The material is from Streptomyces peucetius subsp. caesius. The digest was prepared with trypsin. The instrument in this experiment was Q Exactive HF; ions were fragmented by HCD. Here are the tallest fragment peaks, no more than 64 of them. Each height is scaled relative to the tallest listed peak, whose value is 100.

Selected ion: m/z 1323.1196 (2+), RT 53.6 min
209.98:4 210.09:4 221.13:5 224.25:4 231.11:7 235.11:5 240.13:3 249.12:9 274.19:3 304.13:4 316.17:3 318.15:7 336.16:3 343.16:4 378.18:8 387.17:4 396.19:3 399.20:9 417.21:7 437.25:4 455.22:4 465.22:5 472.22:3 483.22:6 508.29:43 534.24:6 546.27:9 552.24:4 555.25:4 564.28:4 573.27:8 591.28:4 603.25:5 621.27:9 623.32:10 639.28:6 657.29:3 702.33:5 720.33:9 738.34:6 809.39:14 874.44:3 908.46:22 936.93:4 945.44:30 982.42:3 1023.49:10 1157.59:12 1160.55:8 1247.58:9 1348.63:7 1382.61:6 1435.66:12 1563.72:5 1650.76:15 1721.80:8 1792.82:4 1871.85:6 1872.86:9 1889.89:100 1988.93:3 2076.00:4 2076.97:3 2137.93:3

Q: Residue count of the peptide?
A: Peptide length = 24 residues.

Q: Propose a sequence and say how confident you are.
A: FTFSSSVPAASQSTSHDVWDAYVR [0.99]

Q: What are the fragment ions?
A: 1889.89 -> y17; 508.29 -> y4; 945.44 -> y17++; 908.46 -> y7; 1650.76 -> y14; 809.39 -> y6; 1435.66 -> y12; 623.32 -> y5; 1023.49 -> y8; 1247.58 -> y10; 249.12 -> b2; 1872.86 -> y17-NH3; 1721.80 -> y15; 1160.55 -> y9; 378.18 -> b3-H2O; 1348.63 -> y11; 318.15 -> int(TFS-H2O); 231.11 -> b2-H2O; 483.22 -> b4; 738.34 -> b7-H2O; 639.28 -> b6-H2O; 1871.85 -> y17-H2O; 1563.72 -> y13; 235.11 -> int(FS); 465.22 -> b4-H2O; 221.13 -> a2; 936.93 -> y17-NH3++; 2076.00 -> y19; 1792.82 -> y16; 455.22 -> int(PAASQ); 552.24 -> b5-H2O; 437.25 -> y3; 2137.93 -> b20; 1988.93 -> y18; 396.19 -> b3; 472.22 -> int(VWDA); 240.13 -> int(PAA); 657.29 -> b6; 336.16 -> int(TFS); 274.19 -> y2

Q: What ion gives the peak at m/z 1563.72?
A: The peak at m/z 1563.72 is assigned to y13, which represents the last 13 residues (QSTSHDVWDAYVR), charge 1+.